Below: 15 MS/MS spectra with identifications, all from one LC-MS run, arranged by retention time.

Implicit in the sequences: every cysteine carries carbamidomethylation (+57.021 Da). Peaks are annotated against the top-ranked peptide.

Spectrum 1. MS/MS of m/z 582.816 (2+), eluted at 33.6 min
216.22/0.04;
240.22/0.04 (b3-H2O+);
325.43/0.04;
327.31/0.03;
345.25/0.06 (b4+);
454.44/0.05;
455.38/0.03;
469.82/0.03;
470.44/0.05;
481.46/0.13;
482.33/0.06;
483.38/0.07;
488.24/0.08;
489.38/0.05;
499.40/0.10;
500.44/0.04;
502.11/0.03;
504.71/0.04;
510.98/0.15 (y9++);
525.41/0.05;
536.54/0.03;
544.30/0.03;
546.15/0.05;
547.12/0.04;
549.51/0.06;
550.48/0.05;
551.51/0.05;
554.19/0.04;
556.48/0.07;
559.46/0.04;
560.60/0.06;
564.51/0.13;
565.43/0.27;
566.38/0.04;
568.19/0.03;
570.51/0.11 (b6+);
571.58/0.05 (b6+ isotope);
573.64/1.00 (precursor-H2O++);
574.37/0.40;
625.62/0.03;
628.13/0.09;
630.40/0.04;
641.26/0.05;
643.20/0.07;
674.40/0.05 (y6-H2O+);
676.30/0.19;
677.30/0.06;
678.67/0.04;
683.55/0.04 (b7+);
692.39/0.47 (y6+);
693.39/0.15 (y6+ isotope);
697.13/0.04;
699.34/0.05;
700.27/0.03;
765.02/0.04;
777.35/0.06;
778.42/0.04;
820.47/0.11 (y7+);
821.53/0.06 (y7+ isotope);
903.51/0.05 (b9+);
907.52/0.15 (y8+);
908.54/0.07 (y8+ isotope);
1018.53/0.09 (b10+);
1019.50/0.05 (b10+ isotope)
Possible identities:
- GSLSKPLGYDK, probability 99%
Monoisotopic mass: 1163.6186 Da; Order not fixed by the main ion series: G1-S2, G8-Y9

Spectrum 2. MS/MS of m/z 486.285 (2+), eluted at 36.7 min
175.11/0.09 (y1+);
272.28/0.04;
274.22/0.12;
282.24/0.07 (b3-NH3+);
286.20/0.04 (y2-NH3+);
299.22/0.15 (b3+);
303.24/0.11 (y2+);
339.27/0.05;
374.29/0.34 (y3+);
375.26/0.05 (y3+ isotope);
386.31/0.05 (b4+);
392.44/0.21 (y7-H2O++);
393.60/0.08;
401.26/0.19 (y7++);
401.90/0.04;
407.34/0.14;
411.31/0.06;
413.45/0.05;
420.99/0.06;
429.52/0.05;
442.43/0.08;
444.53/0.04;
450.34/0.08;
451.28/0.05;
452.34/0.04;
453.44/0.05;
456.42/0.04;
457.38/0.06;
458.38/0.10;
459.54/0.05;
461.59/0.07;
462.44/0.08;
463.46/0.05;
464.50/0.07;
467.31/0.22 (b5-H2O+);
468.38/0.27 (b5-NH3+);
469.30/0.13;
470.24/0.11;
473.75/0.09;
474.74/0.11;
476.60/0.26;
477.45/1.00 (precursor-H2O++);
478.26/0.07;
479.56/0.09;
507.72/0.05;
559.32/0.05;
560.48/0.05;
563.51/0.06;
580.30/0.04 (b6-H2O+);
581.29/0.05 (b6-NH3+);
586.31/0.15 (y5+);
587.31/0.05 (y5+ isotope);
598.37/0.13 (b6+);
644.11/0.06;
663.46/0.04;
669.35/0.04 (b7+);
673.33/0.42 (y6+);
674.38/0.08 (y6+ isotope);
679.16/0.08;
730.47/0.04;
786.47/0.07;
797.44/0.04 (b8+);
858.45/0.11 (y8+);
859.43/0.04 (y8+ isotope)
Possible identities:
- IGQSVLAQR, probability 99%
Monoisotopic mass: 970.5560 Da; Order not fixed by the main ion series: V5-L6

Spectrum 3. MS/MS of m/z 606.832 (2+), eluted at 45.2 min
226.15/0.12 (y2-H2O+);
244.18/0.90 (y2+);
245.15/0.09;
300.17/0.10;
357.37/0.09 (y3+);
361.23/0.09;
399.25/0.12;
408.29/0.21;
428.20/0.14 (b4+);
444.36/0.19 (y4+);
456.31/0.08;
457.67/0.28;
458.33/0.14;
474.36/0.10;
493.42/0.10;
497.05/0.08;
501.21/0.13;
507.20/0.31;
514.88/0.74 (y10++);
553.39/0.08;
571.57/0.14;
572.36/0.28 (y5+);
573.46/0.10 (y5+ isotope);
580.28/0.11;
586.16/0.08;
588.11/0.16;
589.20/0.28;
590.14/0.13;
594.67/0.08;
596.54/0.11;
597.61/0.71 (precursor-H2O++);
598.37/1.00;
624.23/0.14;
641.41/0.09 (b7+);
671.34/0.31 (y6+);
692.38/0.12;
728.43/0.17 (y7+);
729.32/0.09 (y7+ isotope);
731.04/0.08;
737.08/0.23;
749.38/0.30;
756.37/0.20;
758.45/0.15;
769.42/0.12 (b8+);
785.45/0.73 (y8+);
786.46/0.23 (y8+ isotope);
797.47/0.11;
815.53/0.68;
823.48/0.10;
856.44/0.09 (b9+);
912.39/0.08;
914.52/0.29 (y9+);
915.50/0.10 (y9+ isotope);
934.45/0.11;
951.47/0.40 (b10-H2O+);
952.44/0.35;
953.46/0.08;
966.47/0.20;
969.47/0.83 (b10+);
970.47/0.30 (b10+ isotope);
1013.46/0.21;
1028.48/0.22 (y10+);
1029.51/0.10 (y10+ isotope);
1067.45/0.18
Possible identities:
- ALNEGGVQSIPK, probability 99%
Monoisotopic mass: 1211.6510 Da; Order not fixed by the main ion series: A1-L2, P11-K12

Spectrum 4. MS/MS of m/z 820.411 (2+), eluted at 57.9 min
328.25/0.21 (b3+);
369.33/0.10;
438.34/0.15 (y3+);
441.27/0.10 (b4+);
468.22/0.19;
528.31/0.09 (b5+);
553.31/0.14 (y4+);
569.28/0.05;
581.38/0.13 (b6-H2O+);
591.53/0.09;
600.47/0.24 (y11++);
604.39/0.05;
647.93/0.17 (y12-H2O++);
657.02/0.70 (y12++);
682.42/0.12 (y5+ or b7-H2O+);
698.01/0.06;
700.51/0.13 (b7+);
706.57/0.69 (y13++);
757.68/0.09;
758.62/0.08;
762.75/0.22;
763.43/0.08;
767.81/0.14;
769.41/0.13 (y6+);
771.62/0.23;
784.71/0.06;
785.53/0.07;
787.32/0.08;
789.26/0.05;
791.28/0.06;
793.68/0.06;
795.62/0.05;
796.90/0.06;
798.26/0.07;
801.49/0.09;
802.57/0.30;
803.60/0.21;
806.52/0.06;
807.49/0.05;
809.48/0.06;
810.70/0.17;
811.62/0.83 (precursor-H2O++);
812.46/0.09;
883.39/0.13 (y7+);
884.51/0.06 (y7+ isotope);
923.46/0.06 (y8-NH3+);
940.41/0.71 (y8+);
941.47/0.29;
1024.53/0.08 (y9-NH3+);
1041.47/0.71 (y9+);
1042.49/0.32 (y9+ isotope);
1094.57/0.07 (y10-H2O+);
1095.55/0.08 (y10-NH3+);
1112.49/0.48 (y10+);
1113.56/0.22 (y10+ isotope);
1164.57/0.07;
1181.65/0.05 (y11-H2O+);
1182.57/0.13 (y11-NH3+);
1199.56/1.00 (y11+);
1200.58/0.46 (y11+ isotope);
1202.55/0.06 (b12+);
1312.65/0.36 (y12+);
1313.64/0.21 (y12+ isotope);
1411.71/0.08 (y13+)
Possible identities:
- DIVLSATGNSEDYKK, probability 99%
Monoisotopic mass: 1638.8101 Da; Source protein: Coiled-coil domain-containing protein 51 (A0A8W8LXY5); Order not fixed by the main ion series: D1-I2, S10-E11, Y13-K15

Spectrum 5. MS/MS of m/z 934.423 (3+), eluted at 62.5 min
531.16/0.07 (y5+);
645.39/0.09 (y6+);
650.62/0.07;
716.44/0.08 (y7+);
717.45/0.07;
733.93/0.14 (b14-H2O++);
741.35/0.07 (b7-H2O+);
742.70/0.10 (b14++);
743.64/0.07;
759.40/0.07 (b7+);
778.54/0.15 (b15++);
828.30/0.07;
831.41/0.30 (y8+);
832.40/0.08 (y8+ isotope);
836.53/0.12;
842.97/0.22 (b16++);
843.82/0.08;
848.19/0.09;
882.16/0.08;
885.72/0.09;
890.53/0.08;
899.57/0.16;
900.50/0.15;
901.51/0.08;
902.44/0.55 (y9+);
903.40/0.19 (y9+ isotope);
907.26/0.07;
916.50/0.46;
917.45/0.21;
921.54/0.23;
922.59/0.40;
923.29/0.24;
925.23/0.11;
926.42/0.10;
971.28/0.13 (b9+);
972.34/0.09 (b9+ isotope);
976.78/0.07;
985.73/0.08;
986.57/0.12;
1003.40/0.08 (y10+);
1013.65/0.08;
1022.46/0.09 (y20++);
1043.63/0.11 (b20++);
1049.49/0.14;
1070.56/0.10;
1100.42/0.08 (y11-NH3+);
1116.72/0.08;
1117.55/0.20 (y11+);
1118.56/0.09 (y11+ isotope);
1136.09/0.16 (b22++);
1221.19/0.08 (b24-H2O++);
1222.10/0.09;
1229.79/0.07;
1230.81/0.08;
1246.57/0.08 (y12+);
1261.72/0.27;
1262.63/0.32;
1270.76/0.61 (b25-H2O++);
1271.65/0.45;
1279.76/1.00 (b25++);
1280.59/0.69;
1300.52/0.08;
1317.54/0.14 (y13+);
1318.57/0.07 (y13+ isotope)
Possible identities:
- EIASDKDPDPDDSVAENTADANSTVPK, probability 99%
Monoisotopic mass: 2800.2523 Da; Source protein: OTU domain-containing protein (A0A8W8HUV6); Order not fixed by the main ion series: E1-D7, P8-D9, P10-V14, S23-V25, P26-K27

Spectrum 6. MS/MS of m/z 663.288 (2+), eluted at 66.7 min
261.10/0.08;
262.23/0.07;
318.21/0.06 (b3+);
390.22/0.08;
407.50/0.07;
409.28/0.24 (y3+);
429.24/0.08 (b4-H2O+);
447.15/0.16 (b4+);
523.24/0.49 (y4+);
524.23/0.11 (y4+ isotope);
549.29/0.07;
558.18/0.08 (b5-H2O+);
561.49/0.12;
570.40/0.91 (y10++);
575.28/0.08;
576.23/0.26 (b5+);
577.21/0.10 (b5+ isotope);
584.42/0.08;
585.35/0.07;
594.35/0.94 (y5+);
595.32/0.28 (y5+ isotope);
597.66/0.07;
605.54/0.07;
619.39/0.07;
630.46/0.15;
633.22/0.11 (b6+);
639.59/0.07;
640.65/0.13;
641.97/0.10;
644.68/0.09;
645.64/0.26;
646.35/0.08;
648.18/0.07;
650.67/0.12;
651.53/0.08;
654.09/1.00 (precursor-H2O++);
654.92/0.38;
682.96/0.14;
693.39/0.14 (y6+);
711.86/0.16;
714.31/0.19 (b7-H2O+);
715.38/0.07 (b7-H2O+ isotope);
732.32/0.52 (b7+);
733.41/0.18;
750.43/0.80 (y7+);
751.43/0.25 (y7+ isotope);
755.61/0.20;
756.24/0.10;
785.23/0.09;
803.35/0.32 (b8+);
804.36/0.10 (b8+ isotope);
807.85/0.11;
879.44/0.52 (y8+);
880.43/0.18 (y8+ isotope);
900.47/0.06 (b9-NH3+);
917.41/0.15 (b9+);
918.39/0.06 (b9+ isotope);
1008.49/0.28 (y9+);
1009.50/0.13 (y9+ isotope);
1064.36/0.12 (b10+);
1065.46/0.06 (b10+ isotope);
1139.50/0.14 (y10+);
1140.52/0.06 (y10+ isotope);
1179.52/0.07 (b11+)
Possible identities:
- GEMEEGVANFDK, probability 99%
Monoisotopic mass: 1324.5605 Da; Source protein: Complement component 1 Q subcomponent-binding protein, mitochondrial (A0A8W8KW40); Order not fixed by the main ion series: G1-E2

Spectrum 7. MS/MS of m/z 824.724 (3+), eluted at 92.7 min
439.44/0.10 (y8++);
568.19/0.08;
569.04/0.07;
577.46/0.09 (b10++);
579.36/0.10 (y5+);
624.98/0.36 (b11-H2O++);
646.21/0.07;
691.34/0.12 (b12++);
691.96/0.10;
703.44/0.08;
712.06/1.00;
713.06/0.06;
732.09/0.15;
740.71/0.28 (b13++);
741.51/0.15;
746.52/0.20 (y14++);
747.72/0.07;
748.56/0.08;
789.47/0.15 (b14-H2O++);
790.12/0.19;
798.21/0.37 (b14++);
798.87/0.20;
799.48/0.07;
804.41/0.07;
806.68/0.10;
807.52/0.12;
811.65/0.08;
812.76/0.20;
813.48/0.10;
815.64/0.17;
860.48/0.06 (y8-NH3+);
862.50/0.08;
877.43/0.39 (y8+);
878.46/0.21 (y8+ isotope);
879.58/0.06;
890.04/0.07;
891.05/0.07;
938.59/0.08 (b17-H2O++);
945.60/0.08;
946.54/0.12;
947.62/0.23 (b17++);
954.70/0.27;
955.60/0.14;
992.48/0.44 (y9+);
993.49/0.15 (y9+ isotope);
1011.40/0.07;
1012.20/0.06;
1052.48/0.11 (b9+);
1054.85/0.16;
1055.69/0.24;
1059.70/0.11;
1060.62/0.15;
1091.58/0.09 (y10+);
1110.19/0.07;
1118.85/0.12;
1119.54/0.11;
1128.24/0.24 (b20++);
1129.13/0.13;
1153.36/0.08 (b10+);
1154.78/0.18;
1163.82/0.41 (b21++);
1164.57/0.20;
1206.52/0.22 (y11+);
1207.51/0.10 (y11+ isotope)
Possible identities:
- KTECADYLATIDVDPNSPTYAK, probability 90%
Monoisotopic mass: 2471.1526 Da; Order not fixed by the main ion series: K1-L8, P15-S17, P18-Y20

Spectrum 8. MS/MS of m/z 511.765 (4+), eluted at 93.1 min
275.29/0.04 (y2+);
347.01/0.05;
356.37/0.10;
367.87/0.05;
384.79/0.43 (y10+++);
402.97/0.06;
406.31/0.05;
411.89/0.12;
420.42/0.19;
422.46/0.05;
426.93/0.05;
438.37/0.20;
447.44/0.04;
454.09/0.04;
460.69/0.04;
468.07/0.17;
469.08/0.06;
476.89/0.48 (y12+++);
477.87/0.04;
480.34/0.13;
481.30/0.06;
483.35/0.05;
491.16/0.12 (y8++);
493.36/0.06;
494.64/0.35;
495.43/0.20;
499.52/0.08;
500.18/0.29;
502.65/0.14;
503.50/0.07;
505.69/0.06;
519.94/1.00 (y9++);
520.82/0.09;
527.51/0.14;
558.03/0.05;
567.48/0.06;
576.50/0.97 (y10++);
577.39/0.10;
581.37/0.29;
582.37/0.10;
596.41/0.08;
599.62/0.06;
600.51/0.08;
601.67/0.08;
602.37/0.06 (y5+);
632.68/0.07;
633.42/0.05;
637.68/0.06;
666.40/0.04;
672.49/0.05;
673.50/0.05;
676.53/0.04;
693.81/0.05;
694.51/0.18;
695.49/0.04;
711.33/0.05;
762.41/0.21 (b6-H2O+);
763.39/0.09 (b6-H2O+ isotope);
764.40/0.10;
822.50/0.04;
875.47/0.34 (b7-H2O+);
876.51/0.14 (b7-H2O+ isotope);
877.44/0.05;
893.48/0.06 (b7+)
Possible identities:
- ELMKDYLIGELHPDDKK, probability 99%
Monoisotopic mass: 2043.0347 Da; Order not fixed by the main ion series: E1-D5, Y6-L7, E10-H12, P13-D15

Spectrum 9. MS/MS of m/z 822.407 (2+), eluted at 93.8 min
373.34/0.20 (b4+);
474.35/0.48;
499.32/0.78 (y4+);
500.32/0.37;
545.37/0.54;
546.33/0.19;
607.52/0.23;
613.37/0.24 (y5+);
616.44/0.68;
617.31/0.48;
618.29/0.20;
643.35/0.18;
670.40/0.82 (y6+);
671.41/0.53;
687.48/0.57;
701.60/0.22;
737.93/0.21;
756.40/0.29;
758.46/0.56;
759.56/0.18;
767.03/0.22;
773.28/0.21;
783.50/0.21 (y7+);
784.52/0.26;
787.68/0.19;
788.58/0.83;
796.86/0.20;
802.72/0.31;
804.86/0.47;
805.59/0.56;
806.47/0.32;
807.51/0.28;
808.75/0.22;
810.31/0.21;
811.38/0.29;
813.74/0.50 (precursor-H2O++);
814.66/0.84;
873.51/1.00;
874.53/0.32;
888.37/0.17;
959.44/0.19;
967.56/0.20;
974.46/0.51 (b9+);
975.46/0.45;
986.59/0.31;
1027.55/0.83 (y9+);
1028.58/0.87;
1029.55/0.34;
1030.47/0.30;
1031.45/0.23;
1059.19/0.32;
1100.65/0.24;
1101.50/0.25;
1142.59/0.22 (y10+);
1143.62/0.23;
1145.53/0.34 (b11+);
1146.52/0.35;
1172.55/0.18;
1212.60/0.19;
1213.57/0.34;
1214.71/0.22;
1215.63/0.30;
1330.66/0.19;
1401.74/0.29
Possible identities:
- SGIDEDPFLGNPQVR, probability 99%
Monoisotopic mass: 1642.7951 Da; Order not fixed by the main ion series: S1-D4, P7-F8, P12-R15

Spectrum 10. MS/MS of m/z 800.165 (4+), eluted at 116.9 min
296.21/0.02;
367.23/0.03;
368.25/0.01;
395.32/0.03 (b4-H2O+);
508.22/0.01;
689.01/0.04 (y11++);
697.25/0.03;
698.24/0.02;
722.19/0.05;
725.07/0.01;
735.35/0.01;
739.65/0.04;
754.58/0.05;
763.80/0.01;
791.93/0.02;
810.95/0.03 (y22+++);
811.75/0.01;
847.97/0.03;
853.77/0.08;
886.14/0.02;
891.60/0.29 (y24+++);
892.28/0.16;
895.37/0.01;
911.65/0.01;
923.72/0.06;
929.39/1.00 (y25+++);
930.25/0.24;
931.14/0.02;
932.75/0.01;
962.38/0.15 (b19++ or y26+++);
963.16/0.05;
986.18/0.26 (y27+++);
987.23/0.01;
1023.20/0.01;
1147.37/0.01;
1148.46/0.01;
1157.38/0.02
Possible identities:
- ELAVLNQGLSGALTNKPDTKPTVDFDYYK, probability 90%
Monoisotopic mass: 3196.6292 Da; Order not fixed by the main ion series: E1-L2, A3-V4, N6-Q7, G8-D18, T19-K29

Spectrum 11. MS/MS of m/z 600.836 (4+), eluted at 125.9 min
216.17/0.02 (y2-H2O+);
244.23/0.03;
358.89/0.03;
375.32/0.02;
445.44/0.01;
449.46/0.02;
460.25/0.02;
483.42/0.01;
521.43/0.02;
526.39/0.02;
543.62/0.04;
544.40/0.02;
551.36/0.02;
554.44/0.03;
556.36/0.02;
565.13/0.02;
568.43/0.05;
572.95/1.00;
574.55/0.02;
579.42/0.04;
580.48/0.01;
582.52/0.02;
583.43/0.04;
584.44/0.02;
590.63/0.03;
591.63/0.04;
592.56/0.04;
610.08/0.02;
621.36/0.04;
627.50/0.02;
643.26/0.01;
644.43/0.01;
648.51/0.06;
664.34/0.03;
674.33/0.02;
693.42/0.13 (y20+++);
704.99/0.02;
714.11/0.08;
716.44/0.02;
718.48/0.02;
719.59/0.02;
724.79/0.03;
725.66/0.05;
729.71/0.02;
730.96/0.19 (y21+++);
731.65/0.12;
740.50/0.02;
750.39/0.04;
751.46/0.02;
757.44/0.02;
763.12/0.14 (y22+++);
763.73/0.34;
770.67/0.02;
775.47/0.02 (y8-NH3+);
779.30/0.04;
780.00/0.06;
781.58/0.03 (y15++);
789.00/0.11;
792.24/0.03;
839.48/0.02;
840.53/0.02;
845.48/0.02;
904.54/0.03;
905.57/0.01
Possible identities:
- IPLSLSEVLDDKKGIAEAISSSK, probability 99%
Monoisotopic mass: 2399.3159 Da; Order not fixed by the main ion series: S4-V8, L9-K23

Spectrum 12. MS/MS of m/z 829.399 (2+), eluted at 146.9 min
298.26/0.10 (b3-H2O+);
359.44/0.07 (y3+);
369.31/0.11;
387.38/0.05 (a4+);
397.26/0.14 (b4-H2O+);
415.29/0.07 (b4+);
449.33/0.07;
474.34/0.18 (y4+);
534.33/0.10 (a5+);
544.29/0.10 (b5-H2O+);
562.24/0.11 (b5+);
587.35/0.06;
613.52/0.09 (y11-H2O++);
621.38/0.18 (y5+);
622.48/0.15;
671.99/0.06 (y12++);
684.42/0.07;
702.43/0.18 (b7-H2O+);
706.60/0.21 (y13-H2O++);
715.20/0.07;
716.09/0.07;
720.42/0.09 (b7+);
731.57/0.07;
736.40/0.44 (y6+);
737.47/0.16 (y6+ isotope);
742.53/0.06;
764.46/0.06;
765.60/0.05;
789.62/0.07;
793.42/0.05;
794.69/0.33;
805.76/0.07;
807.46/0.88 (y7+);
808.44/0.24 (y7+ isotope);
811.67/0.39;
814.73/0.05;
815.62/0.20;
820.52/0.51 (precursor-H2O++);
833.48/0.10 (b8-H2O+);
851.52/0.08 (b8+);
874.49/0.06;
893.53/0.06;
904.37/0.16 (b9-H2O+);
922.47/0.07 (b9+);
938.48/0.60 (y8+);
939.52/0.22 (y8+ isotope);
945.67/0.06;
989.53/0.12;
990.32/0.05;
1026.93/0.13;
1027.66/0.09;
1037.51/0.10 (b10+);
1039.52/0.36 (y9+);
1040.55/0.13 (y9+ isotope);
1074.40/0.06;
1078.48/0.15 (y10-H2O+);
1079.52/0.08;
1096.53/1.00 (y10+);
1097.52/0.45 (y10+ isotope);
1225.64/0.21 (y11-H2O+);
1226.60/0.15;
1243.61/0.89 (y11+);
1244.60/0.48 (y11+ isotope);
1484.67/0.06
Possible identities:
- IDSVFGTMADFDALR, probability 99%
Monoisotopic mass: 1656.7818 Da; Source protein: Neutral and basic amino acid transport protein rBAT (CGI_10016534, K1Q253); Order not fixed by the main ion series: I1-S3, A13-R15

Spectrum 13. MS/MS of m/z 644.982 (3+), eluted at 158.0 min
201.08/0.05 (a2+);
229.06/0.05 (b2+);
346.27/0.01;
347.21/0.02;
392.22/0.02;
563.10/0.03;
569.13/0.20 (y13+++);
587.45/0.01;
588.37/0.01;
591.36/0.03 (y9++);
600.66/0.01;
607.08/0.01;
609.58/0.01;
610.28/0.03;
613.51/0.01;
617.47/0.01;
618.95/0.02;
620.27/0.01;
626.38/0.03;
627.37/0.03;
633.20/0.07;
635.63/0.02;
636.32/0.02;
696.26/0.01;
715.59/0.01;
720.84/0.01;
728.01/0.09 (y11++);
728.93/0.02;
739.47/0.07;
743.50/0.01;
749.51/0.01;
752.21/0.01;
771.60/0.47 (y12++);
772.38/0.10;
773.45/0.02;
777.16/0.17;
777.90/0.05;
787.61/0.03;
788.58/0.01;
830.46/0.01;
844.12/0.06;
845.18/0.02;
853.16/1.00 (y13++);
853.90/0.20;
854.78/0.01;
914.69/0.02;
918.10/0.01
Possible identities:
- DLYSCLTQFFQVFHK, probability 90%
Monoisotopic mass: 1931.9240 Da; Order not fixed by the main ion series: D1-L2, C5-L6, T7-K15

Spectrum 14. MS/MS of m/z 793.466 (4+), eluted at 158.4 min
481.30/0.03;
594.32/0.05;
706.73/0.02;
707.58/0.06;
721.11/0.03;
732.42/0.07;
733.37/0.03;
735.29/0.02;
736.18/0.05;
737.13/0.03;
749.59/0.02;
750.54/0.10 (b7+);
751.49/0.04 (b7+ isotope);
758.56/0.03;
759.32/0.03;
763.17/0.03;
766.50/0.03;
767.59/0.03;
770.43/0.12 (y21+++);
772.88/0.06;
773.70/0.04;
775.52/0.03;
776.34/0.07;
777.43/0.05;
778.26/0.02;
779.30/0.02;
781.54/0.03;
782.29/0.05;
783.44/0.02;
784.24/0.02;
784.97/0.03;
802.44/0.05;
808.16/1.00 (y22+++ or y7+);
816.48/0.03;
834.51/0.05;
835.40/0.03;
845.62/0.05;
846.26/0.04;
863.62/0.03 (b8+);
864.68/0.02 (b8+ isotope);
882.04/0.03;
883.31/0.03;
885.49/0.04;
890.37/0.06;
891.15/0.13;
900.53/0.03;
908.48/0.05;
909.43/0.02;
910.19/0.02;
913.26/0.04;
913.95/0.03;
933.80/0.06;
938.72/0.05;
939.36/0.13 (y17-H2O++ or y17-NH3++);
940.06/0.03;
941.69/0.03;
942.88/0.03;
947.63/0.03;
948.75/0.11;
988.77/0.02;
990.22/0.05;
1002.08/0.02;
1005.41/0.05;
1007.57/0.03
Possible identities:
- ITLPVLLLNANNDPLVPLPLLEIGKEYAK, probability 90%
Monoisotopic mass: 3169.8366 Da; Order not fixed by the main ion series: I1-L7, N9-K29

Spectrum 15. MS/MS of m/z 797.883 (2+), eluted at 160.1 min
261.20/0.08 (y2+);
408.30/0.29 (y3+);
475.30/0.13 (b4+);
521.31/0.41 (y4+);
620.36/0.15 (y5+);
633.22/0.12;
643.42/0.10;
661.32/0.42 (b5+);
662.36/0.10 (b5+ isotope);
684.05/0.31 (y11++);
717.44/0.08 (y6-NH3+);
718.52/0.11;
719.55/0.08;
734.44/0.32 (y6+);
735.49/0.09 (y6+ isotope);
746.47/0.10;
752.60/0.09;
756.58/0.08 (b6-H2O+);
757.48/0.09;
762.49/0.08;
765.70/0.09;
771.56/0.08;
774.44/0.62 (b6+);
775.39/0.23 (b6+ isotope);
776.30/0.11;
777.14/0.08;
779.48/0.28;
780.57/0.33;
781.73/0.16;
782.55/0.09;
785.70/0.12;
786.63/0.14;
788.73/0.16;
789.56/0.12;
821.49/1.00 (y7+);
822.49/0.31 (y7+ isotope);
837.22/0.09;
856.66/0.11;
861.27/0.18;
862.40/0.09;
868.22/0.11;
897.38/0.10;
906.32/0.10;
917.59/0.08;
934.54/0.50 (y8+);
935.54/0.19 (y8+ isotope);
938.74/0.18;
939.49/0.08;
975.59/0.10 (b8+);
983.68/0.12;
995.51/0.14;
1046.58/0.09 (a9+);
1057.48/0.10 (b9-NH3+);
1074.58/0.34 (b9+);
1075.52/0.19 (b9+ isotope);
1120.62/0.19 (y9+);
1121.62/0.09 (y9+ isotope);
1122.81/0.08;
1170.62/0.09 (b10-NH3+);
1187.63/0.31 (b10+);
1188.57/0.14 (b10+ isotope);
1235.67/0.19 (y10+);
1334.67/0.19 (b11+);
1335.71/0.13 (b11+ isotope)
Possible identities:
- DLMDWISNVLM[Oxidation]NK, probability 99%
Monoisotopic mass: 1593.7531 Da; Order not fixed by the main ion series: D1-L2, N12-K13

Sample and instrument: Species sampled: Magallana gigas. Digestion was done with trypsin. Frag. method: CID. The fragment scans are low resolution (about ±0.5 m/z).